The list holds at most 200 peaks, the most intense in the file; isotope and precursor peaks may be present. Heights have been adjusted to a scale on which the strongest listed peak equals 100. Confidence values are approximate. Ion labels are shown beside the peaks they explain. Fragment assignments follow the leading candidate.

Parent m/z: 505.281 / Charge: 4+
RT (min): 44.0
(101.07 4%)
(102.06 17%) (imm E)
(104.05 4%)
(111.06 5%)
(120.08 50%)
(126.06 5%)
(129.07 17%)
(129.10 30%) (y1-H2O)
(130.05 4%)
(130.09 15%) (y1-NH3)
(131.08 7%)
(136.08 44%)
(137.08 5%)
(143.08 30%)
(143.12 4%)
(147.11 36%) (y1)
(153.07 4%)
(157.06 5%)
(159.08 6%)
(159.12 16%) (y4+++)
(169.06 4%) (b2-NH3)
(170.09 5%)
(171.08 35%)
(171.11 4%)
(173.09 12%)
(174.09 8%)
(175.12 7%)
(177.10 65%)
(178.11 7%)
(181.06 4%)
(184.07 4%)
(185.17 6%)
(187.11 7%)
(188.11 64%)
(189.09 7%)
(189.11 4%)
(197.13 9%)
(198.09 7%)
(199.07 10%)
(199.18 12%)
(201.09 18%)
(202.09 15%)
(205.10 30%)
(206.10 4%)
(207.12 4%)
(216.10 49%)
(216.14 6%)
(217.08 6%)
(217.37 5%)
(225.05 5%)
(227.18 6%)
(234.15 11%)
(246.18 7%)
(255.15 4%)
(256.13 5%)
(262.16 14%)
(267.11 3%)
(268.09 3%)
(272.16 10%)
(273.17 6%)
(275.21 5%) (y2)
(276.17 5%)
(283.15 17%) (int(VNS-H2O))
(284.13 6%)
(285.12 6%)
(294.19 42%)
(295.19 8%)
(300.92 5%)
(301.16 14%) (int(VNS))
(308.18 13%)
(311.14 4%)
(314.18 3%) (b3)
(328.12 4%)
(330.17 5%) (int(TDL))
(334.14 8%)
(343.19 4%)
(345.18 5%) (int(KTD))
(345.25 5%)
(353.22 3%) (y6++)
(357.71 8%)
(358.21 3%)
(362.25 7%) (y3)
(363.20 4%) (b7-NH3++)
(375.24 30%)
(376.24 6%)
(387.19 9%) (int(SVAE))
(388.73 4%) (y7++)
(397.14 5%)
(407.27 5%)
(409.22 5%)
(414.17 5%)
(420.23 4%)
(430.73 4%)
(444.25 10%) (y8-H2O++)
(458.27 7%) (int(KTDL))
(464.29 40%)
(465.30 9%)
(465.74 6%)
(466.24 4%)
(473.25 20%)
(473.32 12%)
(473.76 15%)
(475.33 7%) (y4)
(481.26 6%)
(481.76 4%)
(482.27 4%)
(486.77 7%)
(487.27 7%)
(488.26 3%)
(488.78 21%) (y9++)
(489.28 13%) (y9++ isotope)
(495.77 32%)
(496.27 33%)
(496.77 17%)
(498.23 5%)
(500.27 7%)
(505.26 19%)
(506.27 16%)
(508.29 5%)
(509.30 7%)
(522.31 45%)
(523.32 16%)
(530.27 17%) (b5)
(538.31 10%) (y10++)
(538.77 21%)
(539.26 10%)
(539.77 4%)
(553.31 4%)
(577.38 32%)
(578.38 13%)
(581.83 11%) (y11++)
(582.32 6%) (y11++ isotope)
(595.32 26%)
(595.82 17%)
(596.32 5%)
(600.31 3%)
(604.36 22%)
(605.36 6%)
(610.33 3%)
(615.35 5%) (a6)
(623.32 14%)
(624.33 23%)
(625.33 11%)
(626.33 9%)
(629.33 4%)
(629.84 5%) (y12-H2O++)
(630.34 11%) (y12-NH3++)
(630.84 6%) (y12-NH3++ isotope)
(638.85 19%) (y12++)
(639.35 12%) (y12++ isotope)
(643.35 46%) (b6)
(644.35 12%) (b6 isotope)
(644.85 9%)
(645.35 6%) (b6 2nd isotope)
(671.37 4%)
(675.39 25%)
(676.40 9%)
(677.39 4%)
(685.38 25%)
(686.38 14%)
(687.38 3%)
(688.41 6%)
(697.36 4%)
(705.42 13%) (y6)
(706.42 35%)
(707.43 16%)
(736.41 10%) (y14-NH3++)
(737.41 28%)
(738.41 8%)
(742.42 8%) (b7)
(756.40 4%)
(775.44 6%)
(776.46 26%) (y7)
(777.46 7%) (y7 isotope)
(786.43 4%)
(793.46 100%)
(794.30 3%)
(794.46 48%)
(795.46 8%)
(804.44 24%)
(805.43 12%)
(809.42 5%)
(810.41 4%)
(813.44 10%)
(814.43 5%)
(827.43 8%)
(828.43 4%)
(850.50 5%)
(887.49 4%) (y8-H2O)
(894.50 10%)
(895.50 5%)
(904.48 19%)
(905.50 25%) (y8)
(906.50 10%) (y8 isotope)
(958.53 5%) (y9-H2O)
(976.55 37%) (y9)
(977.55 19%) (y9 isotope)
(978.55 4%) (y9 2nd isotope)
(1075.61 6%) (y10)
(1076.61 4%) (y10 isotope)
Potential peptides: {"ANKTDLVNSVAEATELSKK": "99%"}
Molecular formula: C85H148N24O32 | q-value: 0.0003 | Order not fixed by the main ion series: A1-K3, T4-D5, T14-E15
Probably co-isolated: NTSEIGIFK, 2+, precursor 504.78. Ions: b2 216.10, y2 294.19, y3 407.27, y4 464.29, y5 577.38, y6 706.42, y7 793.46, y8 894.50

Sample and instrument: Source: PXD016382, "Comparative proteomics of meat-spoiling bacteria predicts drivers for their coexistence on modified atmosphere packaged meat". The sample: material: bacterial cells; medium: meat simulation medium; time: exponential growth phase. Peptides were generated by digestion with trypsin. Recorded with HCD fragmentation (instrument: Q Exactive HF-X).